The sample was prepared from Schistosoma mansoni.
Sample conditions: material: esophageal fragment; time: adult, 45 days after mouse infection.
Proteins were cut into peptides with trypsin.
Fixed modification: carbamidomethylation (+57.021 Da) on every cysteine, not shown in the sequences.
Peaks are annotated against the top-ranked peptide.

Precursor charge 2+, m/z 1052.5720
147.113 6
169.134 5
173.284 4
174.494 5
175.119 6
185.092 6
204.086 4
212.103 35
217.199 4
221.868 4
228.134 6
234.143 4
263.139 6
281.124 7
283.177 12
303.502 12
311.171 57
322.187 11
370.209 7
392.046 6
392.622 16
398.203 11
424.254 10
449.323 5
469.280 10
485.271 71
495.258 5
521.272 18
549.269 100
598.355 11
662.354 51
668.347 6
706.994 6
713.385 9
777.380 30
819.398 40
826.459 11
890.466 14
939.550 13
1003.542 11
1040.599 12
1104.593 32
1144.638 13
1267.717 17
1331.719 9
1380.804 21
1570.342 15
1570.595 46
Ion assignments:
y1 +K	147.113
y5	549.269
y6 +L	662.354
y7 +D	777.380
y8 +I	890.466
y9 +L	1003.542
y10 +T	1104.593
y12 +NL	1331.719
b2 +VY	263.139
y5-CH4SO	485.271
y6-CH4SO	598.355
y7-CH4SO	713.385
y9-CH4SO	939.550
y10-CH4SO	1040.599
y12-CH4SO	1267.717
y13-CH4SO	1380.804
int PNV	311.171
int SPNV	398.203
int PNVL	424.254
Assignment: VYSPNVLNLTLIDLPGM(ox)TK (prob. 99%)
Modifications: oxidation on M17
Elemental formula: C95H158N22O29S
Monoisotopic mass: 2103.1286 Da
Intensity explained: 60%
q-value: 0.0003
Order not fixed by the main ion series: V1-Y2, S3-L7, N8-L9, P15-T18